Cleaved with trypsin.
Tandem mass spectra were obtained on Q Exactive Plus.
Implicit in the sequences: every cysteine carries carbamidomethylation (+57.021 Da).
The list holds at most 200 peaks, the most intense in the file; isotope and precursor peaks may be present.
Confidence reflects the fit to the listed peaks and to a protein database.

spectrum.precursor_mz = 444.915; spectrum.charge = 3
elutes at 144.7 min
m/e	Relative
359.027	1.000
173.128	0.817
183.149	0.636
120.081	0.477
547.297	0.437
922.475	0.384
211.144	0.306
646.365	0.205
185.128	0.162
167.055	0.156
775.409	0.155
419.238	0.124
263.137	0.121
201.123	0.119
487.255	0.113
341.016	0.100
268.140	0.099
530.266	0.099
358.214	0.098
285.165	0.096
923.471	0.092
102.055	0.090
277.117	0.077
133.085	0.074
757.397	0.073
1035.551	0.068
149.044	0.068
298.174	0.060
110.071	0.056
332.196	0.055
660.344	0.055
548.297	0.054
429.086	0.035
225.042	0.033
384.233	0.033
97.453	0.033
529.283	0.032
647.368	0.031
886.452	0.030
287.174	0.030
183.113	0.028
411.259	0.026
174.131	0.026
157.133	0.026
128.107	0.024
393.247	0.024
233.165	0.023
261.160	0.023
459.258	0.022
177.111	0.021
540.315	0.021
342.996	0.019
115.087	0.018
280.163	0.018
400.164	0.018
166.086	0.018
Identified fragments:
m/z 166.086: y1+
m/z 263.137: y2+
m/z 419.238: y3+
m/z 547.297: y4+
m/z 646.365: y5+
m/z 775.409: y6+
m/z 922.475: y7+
m/z 1035.551: y8+
m/z 201.123: b2+
m/z 298.174: b3+
m/z 411.259: b4+
m/z 529.283: y4-H2O+
m/z 530.266: y4-NH3+
m/z 757.397: y6-H2O+
m/z 183.113: b2-H2O+
m/z 280.163: b3-H2O+
m/z 393.247: b4-H2O+
m/z 540.315: b5-H2O+
m/z 173.128: a2+
m/z 183.149: int LP-CO
m/z 211.144: int LP
m/z 233.165: int IF-CO
m/z 261.160: int IF
m/z 277.117: int FE
m/z 285.165: int QR
m/z 358.214: int PIF
m/z 384.233: int VQR
m/z 487.255: int PIFE
m/z 102.055: imm E
m/z 120.081: imm F
m/z 174.131: a2+ M+1
m/z 548.297: y4+ M+1
m/z 647.368: y5+ M+1
m/z 923.471: y7+ M+1
Best match: SLPIFEVQRPF, probability 99%
Modifications: none
Elemental formula: C64H97N15O16
Calculated monoisotopic mass: 1331.7238 Da
Bonds covered: 9 of 10
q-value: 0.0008
Precursor neutral mass: 1331.723 Da
Stretches of unproven order: S1-L2